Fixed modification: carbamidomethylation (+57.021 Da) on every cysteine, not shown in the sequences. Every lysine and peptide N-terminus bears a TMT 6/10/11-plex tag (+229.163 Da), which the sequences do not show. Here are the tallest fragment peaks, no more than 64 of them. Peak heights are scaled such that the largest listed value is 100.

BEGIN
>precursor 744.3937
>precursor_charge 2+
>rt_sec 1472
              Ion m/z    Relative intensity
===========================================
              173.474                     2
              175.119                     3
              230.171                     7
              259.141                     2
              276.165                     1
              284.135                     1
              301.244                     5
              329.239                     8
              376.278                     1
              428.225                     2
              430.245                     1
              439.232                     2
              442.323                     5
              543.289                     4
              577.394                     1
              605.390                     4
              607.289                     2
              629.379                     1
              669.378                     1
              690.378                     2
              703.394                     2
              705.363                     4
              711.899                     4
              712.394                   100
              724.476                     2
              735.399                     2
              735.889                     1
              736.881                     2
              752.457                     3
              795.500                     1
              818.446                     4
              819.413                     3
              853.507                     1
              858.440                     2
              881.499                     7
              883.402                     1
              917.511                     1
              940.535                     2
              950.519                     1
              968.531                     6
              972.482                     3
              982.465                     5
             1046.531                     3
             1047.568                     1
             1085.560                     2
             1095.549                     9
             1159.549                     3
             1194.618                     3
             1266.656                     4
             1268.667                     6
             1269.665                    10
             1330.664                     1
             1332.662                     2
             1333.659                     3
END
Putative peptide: VLYFESPM(ox)TR, 99%
PTMs: oxidation on M8; Molecular formula: C65[13C]4H107N14[15N]O19S; Calculated monoisotopic mass: 1486.7693 Da; Precursor error: +2.4 ppm; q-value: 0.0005; Residues the ladder does not order: P7-M8
Fragment assignments:
* 175.119 = y(1)
* 276.165 = y(2)
* 607.289 = y(5)
* 883.402 = y(7)
* 1159.549 = y(9)
* 329.239 = b(1)
* 442.323 = b(2)
* 605.390 = b(3)
* 752.457 = b(4)
* 881.499 = b(5)
* 968.531 = b(6)
* 259.141 = y(2)-NH3
* 543.289 = y(5)-CH4SO
* 982.465 = y(8)-CH4SO
* 1095.549 = y(9)-CH4SO
* 950.519 = b(6)-H2O
* 1047.568 = b(7)-H2O
* 1194.618 = b(8)-H2O
* 301.244 = a(1)
* 577.394 = a(3)
* 853.507 = a(5)
* 940.535 = a(6)
* 712.394 = p-CH4SO^2
* 735.889 = p-NH3^2
* 230.171 = intact tag

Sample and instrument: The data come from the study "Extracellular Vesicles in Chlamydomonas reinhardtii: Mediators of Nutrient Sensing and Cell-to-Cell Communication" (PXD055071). Biological source: Chlamydomonas reinhardtii. Recorded for this sample: material: extracellular vesicles from culture medium. Protease: trypsin. Recorded with HCD fragmentation (instrument: Orbitrap Fusion).